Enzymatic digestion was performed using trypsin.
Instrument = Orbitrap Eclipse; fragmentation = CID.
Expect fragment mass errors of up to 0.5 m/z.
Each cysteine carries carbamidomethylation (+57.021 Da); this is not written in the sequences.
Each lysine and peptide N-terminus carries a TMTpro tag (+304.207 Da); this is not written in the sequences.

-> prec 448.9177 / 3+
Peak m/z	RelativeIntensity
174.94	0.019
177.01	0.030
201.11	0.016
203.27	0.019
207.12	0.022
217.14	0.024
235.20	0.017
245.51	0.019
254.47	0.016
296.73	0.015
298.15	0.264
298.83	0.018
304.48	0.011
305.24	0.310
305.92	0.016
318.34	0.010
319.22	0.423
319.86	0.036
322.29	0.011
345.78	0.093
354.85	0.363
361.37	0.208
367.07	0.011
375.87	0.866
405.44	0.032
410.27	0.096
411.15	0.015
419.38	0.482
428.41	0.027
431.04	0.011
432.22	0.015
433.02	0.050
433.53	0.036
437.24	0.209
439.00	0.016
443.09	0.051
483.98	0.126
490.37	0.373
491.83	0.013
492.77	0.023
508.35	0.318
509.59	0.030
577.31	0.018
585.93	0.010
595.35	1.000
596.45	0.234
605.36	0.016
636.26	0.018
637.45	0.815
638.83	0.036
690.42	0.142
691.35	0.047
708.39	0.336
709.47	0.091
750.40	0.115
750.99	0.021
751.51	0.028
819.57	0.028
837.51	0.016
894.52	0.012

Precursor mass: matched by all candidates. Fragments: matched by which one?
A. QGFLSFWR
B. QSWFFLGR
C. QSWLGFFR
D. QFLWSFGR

A fits best.

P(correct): 99%
Fragment assignments: 298.15 y4++; 319.22 b3++; 345.78 y5-H2O++; 354.85 y5++; 361.37 y2; 375.87 b4++; 405.44 a1; 410.27 b5-H2O++; 419.38 b5++; 428.41 y6++; 443.09 precursor-H2O+++; 483.98 b6-H2O++; 490.37 b2; 492.77 b6++; 508.35 y3; 595.35 y4; 596.45 y4 13C; 637.45 b3; 690.42 y5-H2O; 691.35 y5-H2O 13C; 708.39 y5; 709.47 y5 13C; 750.40 b4; 819.57 b5-H2O